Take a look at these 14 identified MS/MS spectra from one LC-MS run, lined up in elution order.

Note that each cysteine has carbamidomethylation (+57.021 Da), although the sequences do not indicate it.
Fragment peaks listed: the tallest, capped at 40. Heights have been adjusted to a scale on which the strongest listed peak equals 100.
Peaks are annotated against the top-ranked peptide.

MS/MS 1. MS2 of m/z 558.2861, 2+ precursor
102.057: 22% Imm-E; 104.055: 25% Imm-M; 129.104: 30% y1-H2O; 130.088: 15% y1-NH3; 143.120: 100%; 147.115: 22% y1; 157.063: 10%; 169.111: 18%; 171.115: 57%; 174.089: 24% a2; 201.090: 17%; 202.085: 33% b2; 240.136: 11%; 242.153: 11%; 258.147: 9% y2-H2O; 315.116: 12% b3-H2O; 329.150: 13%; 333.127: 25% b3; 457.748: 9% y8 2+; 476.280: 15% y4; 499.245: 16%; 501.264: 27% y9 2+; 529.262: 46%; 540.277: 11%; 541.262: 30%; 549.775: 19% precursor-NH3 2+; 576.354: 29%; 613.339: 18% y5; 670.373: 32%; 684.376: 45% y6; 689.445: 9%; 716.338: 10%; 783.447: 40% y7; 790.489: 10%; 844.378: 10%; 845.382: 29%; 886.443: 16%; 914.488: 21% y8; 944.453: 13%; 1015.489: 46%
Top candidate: NSMVAHSIEK
Conf.: 99%
Theoretical neutral mass: 1114.5441 Da; Precursor mass error: +12.1 ppm; Protein match: Fur family transcriptional regulator (RAK27_08055, A0AAW9JSL5)

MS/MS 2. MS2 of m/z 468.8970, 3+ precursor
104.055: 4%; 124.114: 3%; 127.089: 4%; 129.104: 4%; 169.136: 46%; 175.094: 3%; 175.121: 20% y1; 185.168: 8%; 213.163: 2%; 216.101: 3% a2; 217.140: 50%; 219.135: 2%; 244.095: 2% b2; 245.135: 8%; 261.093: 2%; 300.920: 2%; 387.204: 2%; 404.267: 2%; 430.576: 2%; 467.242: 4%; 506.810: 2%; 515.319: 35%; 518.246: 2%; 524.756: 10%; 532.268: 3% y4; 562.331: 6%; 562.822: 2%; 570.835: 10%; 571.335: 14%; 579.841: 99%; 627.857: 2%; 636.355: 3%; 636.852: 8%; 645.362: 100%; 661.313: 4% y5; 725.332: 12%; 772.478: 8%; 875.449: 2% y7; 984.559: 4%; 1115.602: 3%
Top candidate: NETGQTIEGHYR
Conf.: 90%
Theoretical neutral mass: 1403.6430 Da; Precursor mass error: +18.6 ppm; Protein match: Transglutaminase family protein (RAK27_00225, A0AAW9JTR6)

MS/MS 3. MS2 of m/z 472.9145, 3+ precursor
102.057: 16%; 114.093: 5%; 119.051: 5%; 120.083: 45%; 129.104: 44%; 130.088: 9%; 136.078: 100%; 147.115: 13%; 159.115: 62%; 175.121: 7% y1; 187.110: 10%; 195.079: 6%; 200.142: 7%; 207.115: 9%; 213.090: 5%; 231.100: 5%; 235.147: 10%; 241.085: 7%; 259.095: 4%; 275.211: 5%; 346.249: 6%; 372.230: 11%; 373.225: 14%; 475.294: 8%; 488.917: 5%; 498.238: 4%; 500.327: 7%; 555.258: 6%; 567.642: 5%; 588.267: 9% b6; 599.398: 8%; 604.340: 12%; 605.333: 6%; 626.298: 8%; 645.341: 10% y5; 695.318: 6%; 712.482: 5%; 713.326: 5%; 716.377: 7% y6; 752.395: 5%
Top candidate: GDKDTALANENIR
Conf.: 90%
Theoretical neutral mass: 1415.7005 Da; Precursor mass error: +14.9 ppm; Protein match: Peptide ABC transporter substrate-binding protein (RAK27_15790, A0AAW9JWV7)

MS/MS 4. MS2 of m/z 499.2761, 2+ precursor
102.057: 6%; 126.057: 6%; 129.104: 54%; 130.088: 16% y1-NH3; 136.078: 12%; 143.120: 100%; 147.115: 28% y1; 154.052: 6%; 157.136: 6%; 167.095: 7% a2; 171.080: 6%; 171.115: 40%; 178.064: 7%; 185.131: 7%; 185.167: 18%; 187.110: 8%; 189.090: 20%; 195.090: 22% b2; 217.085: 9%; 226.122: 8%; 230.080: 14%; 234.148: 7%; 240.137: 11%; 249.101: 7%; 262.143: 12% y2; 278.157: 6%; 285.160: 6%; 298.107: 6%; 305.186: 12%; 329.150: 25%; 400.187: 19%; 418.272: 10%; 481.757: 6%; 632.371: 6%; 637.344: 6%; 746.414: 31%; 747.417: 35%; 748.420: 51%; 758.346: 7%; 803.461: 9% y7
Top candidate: GHESLLVDK
Conf.: 90%
Theoretical neutral mass: 996.5240 Da; Precursor mass error: +13.7 ppm; Protein match: DUF72 domain-containing protein (RAK27_11230, A0AAW9JUH2)

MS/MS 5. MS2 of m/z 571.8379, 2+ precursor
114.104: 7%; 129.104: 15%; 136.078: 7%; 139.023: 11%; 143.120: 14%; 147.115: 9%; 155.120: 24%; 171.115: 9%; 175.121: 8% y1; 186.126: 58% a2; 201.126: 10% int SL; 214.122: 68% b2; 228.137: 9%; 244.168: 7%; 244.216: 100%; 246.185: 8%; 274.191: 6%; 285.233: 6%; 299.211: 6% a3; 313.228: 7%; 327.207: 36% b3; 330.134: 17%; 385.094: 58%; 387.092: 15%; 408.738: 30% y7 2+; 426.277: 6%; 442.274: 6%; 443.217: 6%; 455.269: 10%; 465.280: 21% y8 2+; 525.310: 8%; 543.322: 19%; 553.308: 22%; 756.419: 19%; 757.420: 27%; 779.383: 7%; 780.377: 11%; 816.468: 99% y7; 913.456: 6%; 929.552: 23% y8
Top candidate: NVLPSESLKR
Conf.: 90%
Theoretical neutral mass: 1141.6455 Da; Precursor mass error: +13.7 ppm; Protein match: Cof-type HAD-IIB family hydrolase (RAK27_00680, A0AAW9JXT6)

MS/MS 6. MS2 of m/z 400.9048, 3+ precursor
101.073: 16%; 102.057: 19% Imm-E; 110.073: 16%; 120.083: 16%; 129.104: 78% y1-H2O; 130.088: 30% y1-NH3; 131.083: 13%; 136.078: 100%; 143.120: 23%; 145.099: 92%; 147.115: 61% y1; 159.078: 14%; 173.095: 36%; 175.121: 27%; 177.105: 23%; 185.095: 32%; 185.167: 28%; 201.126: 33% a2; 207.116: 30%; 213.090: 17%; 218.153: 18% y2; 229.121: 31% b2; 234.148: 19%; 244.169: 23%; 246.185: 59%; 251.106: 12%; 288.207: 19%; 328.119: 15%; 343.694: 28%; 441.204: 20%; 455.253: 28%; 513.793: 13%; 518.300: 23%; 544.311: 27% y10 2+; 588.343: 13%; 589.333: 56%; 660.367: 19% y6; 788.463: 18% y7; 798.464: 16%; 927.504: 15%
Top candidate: IDALKEEALAK
Conf.: 99%
Theoretical neutral mass: 1199.6762 Da; Precursor mass error: +13.7 ppm; Protein match: Phenylalanine--tRNA ligase alpha subunit (pheS, A0AAW9K7Y8)

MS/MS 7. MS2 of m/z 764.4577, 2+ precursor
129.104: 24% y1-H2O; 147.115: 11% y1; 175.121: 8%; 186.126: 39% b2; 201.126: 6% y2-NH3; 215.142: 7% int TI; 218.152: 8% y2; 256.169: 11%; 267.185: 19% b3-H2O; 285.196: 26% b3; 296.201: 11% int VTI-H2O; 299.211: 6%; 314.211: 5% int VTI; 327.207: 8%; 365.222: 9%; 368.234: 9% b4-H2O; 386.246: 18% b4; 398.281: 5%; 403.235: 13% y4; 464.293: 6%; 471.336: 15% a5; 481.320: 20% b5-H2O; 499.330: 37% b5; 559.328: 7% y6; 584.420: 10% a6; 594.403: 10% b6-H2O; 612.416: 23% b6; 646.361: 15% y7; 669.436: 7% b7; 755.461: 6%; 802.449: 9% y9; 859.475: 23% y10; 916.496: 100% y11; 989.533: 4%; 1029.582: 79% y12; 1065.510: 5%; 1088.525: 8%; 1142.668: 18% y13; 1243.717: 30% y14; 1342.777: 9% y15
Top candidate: GKVTIIGGGVSGVNAAK
Conf.: 99%
Theoretical neutral mass: 1526.8780 Da; Precursor mass error: +14.9 ppm; Protein match: Alanine dehydrogenase (ald, A0AAW9JKQ8)

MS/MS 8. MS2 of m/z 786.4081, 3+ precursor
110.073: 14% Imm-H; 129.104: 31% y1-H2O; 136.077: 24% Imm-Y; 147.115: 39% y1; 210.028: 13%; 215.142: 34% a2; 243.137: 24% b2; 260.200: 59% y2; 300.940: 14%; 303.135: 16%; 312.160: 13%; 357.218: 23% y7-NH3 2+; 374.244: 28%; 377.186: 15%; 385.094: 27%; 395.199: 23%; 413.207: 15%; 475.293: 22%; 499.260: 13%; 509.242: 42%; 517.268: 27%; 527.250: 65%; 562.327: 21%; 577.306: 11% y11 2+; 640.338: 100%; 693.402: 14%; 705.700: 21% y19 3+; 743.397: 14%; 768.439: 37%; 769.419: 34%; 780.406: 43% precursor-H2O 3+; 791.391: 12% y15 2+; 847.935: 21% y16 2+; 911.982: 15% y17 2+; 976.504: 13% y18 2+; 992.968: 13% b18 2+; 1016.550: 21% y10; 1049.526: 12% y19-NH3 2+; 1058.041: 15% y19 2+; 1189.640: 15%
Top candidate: ELYEKLENQGHGNDGTQALIK
Conf.: 99%
Theoretical neutral mass: 2356.1659 Da; Precursor mass error: +15.5 ppm; Protein match: NAD(P)-dependent oxidoreductase (RAK27_07420, A0AAW9K541)

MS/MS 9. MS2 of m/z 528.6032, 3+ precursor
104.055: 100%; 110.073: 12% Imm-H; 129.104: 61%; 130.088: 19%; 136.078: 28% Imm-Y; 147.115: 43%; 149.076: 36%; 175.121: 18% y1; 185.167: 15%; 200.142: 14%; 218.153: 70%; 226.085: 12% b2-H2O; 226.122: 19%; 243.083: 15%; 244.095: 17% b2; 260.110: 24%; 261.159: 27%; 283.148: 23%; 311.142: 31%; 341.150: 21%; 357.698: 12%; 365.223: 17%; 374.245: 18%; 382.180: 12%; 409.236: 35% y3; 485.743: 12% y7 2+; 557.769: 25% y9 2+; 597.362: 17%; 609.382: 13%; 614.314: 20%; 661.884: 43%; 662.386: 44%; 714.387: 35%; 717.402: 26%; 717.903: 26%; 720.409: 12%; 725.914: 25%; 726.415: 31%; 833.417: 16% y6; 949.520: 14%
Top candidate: ENLLGSHNFYPHR
Conf.: 99%
Theoretical neutral mass: 1582.7641 Da; Precursor mass error: +14.9 ppm

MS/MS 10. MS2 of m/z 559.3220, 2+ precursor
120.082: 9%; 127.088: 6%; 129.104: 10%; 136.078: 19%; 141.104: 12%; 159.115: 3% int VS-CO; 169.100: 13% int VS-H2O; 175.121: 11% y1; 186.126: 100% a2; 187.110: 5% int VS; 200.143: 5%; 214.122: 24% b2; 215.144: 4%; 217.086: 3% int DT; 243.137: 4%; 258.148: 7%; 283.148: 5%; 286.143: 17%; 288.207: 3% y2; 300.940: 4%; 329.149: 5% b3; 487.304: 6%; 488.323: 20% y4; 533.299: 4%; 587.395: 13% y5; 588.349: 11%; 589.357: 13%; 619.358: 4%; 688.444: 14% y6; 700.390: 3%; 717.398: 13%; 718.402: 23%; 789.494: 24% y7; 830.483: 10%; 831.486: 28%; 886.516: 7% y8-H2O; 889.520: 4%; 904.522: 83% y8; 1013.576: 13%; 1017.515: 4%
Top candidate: NVDTTVSILR
Conf.: 99%
Theoretical neutral mass: 1116.6139 Da; Precursor mass error: +13.9 ppm; Protein match: PhoH-like protein (RAK27_04865, A0AAW9JN08)

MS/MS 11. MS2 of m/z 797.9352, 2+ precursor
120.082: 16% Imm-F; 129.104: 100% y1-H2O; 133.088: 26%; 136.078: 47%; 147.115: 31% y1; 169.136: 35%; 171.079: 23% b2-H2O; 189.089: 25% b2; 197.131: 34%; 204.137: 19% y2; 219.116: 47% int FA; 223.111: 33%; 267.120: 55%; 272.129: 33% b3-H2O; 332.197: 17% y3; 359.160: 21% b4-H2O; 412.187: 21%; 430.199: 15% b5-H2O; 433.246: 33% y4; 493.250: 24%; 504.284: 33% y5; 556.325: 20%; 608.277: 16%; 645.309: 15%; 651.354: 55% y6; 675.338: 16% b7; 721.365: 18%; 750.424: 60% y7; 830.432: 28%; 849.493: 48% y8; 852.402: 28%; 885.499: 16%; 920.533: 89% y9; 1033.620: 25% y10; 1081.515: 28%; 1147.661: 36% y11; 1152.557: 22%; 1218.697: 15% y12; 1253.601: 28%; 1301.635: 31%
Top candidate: STTSANLAVVFATQGK
Conf.: 99%
Theoretical neutral mass: 1593.8362 Da; Precursor mass error: +12.3 ppm; Protein match: Tyrosine-protein kinase CpsD (RAK27_08225, A0AAW9K4L9)

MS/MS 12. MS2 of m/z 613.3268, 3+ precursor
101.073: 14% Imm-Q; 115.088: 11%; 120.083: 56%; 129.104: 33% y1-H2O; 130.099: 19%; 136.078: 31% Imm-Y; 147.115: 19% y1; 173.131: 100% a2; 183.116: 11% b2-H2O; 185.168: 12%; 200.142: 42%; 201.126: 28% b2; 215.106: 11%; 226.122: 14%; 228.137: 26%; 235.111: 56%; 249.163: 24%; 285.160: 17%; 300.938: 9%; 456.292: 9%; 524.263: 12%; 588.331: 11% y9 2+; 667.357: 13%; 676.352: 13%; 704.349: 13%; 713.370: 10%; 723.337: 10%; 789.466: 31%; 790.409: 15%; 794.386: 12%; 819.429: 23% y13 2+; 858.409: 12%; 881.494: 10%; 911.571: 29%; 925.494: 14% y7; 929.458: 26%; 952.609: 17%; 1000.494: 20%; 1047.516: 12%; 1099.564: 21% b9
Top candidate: TVGYIEHIWSIYQTK
Conf.: 90%
Theoretical neutral mass: 1836.9410 Da; Precursor mass error: +9.5 ppm; Protein match: Uncharacterized protein (RAK27_02935, A0AAW9JVE4)

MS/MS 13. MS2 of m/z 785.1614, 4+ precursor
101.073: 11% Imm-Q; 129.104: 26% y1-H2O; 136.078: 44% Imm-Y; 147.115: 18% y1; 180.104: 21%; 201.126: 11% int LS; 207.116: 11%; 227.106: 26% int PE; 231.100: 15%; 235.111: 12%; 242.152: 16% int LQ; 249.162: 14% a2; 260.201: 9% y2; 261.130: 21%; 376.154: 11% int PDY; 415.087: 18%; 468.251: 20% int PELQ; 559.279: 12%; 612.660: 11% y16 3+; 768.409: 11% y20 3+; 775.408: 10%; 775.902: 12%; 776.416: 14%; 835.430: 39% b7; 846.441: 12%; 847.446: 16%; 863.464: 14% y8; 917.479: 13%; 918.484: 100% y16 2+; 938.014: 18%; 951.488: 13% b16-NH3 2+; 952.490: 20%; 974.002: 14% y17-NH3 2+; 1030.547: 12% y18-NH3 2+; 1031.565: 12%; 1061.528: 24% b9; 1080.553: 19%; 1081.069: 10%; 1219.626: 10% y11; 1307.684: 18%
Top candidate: YLKDTDVPELQPDYLKDQLSQATDTIK
Conf.: 90%
Theoretical neutral mass: 3136.5816 Da; Precursor mass error: +11.1 ppm; Protein match: CAP-Gly protein (RAK27_13375, A0AAW9K871)

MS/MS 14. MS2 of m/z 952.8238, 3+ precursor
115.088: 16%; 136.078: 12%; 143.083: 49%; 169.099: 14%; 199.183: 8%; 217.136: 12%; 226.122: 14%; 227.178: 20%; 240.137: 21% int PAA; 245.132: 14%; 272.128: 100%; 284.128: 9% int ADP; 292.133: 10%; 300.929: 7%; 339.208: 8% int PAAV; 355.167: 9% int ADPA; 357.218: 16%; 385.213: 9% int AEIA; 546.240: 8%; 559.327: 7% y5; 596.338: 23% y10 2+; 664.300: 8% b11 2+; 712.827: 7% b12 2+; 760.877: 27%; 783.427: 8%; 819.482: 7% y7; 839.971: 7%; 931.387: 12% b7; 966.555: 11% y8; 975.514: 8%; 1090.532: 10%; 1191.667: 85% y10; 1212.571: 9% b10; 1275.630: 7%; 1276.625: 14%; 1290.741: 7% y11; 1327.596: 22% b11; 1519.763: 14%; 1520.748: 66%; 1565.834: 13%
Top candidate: FVWHMDDPLADPAAVPQFFLAEIAR
Conf.: 90%
Theoretical neutral mass: 2855.4105 Da; Precursor mass error: +13.7 ppm; Protein match: asparagine synthase (glutamine-hydrolyzing) (asnB, A0AAW9JPU1)

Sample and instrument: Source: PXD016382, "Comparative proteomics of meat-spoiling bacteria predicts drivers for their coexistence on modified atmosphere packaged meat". Conditions of this sample: material: bacterial cells; medium: meat simulation medium; time: exponential growth phase. Protein digestion was performed with trypsin. The instrument was Q Exactive HF-X, and the fragmentation method was HCD.